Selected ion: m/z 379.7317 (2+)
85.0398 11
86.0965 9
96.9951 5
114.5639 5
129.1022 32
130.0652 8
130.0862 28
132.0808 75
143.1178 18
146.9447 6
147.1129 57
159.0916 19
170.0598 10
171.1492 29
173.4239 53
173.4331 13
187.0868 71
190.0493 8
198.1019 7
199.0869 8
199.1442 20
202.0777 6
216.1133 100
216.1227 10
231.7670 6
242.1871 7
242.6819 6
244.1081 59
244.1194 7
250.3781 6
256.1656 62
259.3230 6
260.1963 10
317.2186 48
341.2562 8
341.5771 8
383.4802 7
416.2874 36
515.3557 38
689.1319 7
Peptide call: GWVVGIK, 99%
Modified residues: none | Intensity explained: 60% | Protein: Fructose-bisphosphate aldolase A (B5DGM7) | Precursor neutral mass: 757.449 Da | Order not fixed by the main ion series: G1-W2
Annotation:
147.11 → y1
260.20 → y2
317.22 → y3
416.29 → y4
515.36 → y5
244.11 → b2
129.10 → y1-H2O
130.09 → y1-NH3
242.19 → y2-H2O
216.11 → a2
171.15 → internal VV-CO
199.14 → internal VV
256.17 → internal VVG
86.10 → Imm-L/I
159.09 → Imm-W

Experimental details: Salmon, beef fat and beetroot were mixed in 20% steps (21 mixtures), cooked repeatedly in ceramic vessels and the charred foodcrust was sampled after the 1st, 5th and 9th cooking and after 52 days of burial. Proteomics tested how well the recovered proteins reflect the food input. This deposit holds a few food reference runs and a foodcrust run. Foodcrust extracted in 6 M GuHCl, reduced/alkylated (TCEP/CAA), SP3 bead clean-up, trypsin digestion, C18 ZipTip desalting; nanoLC C18 on Orbitrap Fusion, positive mode DDA top12, HCD. The digesting enzyme was trypsin. Precursors were fragmented using HCD; instrument: Orbitrap Fusion.